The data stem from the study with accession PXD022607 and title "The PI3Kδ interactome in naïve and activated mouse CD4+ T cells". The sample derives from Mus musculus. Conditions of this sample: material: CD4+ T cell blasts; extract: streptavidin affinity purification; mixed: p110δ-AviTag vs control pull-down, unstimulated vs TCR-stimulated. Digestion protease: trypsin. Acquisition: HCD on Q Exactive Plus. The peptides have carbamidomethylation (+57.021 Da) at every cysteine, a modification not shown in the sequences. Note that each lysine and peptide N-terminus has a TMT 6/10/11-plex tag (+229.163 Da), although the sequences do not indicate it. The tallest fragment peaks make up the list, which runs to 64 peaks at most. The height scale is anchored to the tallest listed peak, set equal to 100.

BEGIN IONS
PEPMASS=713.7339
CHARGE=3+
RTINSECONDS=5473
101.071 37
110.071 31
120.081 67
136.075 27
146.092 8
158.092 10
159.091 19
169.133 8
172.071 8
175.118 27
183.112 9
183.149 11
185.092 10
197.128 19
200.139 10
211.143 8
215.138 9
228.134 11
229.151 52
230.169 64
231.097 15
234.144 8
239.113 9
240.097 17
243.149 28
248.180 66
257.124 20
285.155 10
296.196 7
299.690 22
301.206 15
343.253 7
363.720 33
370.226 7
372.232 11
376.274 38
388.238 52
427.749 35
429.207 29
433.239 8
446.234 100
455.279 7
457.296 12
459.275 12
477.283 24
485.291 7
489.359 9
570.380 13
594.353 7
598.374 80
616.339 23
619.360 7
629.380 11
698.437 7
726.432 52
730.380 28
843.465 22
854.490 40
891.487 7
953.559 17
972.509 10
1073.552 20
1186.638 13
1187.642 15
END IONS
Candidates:
  ASPLQQVLTELNGIPSSR [99%]
PTMs: only the fixed ones | Formula: C90[13C]4H160N25[15N]O30 | Monoisotopic mass: 2138.1898 Da | Precursor error: -4.6 ppm | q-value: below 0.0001 | Source protein: Ribosomal oxygenase 1 (Riox1, Q9JJF3) | Order not shown by the fragments: G13-I14, P15-S17
Labelled peaks:
101.07  Q immonium
158.09  y1-NH3
175.12  y1
230.17  whole tag
285.16  internal LNG
301.21  b1
370.23  b2-H2O
388.24  b2
429.21  y4-NH3
446.23  y4
457.30  a3
485.29  b3
570.38  a4
598.37  b4
616.34  y6
698.44  a5
726.43  b5
730.38  y7
843.47  y8
854.49  b6
953.56  b7
972.51  y9
1073.55  y10
1186.64  y11
1187.64  y11 13C